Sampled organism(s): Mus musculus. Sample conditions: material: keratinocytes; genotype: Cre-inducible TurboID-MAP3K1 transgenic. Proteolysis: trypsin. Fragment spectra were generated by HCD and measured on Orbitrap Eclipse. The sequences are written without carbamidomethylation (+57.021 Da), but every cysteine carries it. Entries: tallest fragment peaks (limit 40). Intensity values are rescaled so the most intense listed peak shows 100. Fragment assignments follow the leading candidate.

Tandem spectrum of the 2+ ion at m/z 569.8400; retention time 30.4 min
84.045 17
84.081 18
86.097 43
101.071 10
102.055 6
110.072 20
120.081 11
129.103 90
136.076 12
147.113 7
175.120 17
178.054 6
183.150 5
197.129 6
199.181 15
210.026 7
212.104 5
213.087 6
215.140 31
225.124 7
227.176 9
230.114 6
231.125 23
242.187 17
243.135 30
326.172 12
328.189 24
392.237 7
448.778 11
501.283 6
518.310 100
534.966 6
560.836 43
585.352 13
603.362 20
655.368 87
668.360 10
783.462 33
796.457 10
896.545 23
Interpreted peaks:
ion	m/z
y1 +R	175.120
y4 +PVF	518.310
y5 +H	655.368
y5^2	328.189
y6 +K	783.462
y6^2	392.237
y7 +L	896.545
y7^2	448.778
b2 +EL	243.135
y4-NH3	501.283
b2-H2O	225.124
b5-H2O	603.362
a1	102.055
a2	215.140
parent-H2O^2	560.836
int(PV)	197.129
int(LL-CO)	199.181
int(LL)	227.176
int(LK)	242.187
imm E-H2O	84.045
imm K-NH3	84.081
imm L/I	86.097
imm H	110.072
imm F	120.081
Assignment: ELLKHPVFR, very high, 99%
Modified residues: none
Chemical formula: C54H87N15O12
Calculated monoisotopic mass: 1137.6659 Da
Error: -0.4 ppm
Explained intensity: 72%
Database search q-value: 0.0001
Source protein: Mitogen-activated protein kinase kinase kinase 1 (Map3k1, P53349)
Residues: 1482-1490
Organism: Mus musculus
Neutral mass: 1137.665 Da